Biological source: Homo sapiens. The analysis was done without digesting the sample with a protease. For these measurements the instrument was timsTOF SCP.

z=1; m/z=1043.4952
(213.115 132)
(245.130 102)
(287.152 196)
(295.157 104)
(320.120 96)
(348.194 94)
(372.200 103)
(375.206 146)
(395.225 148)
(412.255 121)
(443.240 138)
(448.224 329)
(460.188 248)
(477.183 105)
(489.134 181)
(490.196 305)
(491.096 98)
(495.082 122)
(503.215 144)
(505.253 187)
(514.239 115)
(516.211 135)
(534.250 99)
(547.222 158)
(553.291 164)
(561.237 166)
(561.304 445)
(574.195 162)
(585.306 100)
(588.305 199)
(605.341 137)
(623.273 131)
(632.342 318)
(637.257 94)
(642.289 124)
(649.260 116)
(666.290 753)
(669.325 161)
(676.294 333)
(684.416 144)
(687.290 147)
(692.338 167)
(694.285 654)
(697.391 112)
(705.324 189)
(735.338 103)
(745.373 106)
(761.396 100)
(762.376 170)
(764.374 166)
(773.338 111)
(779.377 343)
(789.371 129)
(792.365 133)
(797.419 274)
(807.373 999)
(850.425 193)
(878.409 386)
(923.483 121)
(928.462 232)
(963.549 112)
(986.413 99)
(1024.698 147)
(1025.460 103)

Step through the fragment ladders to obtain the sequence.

The precursor, m/z 1043.4952 with charge state 1+, has neutral mass 1042.488 Da.

y series (read from the C-terminus; start 19.018, water plus a proton):
y(n) 669.325: +650.307 = a gap, not read here
y(n) 797.419: +128.094 = K
y(n) 928.462: +131.043 = M
Difference between MH+ and the last y ion: 115.03 = D

b series, read from the N-terminus, beginning at a proton (1.007):
b(n) 490.196: +489.189 = a gap, not read here
b(n) 547.222: +57.026 = G
b(n) 694.285: +147.063 = F
b(n) 807.373: +113.088 = L/I
b(n) 878.409: +71.036 = A
From the last b ion to the whole peptide (MH+ - H2O): 147.08 = F

Joining the ladders at b 490.196 and y 669.325: 115.02 = D

DMKDGFLAF matches; calculated mass 1042.479 Da. The steps do not tell L from I, so the letters chosen there are not shown by the ladders.

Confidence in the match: firm
Explained peaks: y6 (669.33), y7 (797.42), y8 (928.46), b4 (490.20), b5 (547.22), b6 (694.29), b7 (807.37), b8 (878.41), a6 (666.29), a7 (779.38), a8 (850.43), internal-DGF (320.12), internal-KDGF (448.22)